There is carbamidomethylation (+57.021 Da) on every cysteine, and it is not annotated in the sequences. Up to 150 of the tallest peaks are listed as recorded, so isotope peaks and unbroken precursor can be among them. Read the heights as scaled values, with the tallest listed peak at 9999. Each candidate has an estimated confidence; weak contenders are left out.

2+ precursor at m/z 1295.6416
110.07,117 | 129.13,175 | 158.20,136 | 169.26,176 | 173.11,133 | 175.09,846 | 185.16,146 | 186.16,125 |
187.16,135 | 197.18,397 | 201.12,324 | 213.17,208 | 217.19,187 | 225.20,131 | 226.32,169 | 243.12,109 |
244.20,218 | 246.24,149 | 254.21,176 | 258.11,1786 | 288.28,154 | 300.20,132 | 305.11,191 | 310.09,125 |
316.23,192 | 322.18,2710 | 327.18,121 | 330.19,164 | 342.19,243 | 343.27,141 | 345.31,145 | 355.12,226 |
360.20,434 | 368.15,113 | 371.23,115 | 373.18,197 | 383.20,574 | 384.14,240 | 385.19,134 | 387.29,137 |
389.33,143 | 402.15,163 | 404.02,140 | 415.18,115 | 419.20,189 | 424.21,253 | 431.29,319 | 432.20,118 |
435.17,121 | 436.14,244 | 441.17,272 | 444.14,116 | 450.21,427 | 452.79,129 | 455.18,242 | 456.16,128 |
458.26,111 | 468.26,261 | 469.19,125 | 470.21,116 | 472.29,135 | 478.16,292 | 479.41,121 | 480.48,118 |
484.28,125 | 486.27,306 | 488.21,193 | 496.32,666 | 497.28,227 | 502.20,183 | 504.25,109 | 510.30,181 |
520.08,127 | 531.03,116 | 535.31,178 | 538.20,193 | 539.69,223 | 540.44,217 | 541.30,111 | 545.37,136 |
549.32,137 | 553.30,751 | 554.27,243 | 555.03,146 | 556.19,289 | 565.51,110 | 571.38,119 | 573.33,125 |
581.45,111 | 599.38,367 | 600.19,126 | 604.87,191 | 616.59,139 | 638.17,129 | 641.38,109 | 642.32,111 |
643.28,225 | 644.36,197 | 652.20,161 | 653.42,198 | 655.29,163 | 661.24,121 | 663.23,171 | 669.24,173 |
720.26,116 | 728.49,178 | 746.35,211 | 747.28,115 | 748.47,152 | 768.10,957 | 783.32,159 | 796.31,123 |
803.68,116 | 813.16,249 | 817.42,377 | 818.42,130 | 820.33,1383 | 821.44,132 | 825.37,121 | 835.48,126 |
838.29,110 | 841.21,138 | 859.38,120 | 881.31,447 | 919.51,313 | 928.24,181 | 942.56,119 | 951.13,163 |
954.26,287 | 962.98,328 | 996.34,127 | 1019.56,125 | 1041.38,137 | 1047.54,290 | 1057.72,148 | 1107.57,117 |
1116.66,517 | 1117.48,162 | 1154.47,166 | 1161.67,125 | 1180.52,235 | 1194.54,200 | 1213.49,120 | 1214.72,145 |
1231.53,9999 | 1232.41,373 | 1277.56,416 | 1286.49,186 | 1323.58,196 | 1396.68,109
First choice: IVTSHDDICLIEFQVPASQDFR (confidence 99%)
Monoisotopic mass: 2589.2533 Da
Bond coverage: 8 of 21
Measured neutral mass: 2589.269 Da
Residues the ladder does not order: I1-V2, T3-I8, C9-E12, P16-D20
Labelled peaks:
- y1, 175.09
- y2, 322.18
- y7, 820.33
- y8, 919.51
- y9, 1047.54
- y10, 1194.54
- b2, 213.17
- b8, 881.31
- b4-H2O, 383.20
- y7 isotope, 821.44

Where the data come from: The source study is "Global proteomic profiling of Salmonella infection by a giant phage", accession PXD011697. The sample comes from Salmonella phage SPN3US. The sample: material: cells; medium: M9CA medium with glucose. The peptides come from proteins digested with trypsin. Tandem mass spectra were obtained on Orbitrap Fusion Lumos. Fragment m/z values are accurate only to about 0.5.